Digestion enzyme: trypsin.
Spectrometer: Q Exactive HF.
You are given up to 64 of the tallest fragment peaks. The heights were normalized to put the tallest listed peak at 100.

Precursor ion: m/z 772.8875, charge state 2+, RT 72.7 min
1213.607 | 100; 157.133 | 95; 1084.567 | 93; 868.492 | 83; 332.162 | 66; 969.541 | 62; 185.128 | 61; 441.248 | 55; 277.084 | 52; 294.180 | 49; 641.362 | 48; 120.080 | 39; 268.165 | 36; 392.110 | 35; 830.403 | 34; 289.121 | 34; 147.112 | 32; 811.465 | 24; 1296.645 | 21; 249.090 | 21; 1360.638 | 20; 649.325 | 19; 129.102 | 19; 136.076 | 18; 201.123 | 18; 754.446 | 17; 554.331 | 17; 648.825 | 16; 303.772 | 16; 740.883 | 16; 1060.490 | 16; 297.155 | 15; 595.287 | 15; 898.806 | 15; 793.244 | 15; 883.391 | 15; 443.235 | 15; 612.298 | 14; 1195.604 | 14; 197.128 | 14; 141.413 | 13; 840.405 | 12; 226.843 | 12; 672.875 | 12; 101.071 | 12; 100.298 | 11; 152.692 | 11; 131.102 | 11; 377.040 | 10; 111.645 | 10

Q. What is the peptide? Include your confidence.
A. AIM(+15.99)EDTGGLSLFFK (prob. 0.99)

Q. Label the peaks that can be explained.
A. y1 = 147.11, y2 = 294.18, y3 = 441.25, y4 = 554.33, y5 = 641.36, y6 = 754.45, y7 = 811.47, y8 = 868.49, y9 = 969.54, y10 = 1084.57, y11 = 1213.61, y12 = 1360.64, b2 = 185.13, b3 = 332.16, y1-H2O = 129.10, y11-H2O = 1195.60, y12-CH4SO = 1296.65, b3-CH4SO = 268.17, b9-CH4SO = 840.41, a2 = 157.13, prec-CH4SO 2+ = 740.88, internal LS = 201.12, internal M(+15.99)E-CO = 249.09, internal M(+15.99)E = 277.08, internal M(+15.99)ED = 392.11, imm(F) = 120.08

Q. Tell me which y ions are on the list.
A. y1, y2, y3, y4, y5, y6, y7, y8, y9, y10, y11 and y12.

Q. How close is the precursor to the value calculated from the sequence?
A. The mass error is +0.8 ppm, as the calculated m/z is 772.8869.